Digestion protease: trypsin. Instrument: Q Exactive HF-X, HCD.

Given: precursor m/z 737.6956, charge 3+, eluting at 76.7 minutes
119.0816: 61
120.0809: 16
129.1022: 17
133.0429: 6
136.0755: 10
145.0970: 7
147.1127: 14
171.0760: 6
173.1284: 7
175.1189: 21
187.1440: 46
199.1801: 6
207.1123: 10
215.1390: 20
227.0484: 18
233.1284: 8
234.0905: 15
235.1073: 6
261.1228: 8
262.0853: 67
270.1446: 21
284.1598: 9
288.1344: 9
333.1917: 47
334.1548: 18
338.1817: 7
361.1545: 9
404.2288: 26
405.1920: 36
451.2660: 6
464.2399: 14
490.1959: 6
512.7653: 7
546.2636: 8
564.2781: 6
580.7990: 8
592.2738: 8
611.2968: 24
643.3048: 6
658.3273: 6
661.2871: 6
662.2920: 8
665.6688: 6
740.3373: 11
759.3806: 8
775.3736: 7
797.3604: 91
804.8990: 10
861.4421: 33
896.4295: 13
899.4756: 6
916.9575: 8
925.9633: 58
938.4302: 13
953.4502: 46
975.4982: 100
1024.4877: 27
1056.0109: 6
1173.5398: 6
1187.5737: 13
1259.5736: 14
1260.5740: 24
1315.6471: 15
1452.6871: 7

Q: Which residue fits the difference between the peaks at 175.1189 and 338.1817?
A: The distance between the peaks is 163.0628, which fits the residue mass of tyrosine (Y), 163.0633.

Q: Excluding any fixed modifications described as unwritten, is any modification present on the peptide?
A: Yes, the peptide has carbamidomethylation on C2 and carbamidomethylation on C16.

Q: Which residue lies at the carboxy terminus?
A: That is arginine (R).

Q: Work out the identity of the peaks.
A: 175.1189 is y(1) +R; 338.1817 is y(2) +Y; 451.2660 is y(3) +L; 611.2968 is y(4) +C[Carbamidomethyl]; 740.3373 is y(5) +E; 797.3604 is y(6) +G; 896.4295 is y(7) +V; 953.4502 is y(8) +G; 1024.4877 is y(9) +A; 1452.6871 is y(13); 804.8990 is y(14)(2+) +R; 861.4421 is y(15)(2+) +I; 925.9633 is y(16)(2+) +E; 975.4982 is y(17)(2+) +V; 262.0853 is b(2) +TC[Carbamidomethyl]; 361.1545 is b(3) +V; 490.1959 is b(4) +E; 759.3806 is b(6) +IR; 464.2399 is b(8)(2+) +PA; 512.7653 is b(9)(2+) +P; 1315.6471 is b(12) +YAG; 658.3273 is b(12)(2+); 916.9575 is y(16)-H2O(2+); 234.0905 is a(2); 207.1123 is internal YA-CO; 233.1284 is internal PY-CO; 235.1073 is internal YA; 261.1228 is internal PY; 133.0429 is C(cam) immonium; 136.0755 is Y immonium

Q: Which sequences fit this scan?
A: TC[Carbamidomethyl]VEIRPAPYAGVGEC[Carbamidomethyl]LYR [0.99]

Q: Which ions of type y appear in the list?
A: y1, y2, y3, y4, y5, y6, y7, y8, y9, y13, y14, y15, y16 and y17.

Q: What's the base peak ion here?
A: Ion: y(17)(2+). m/z: 975.4982. Corresponds to the last 17 residues (VEIRPAPYAGVGECLYR), charge 2+.

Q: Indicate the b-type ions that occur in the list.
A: b2, b3, b4, b6, b8, b9 and b12.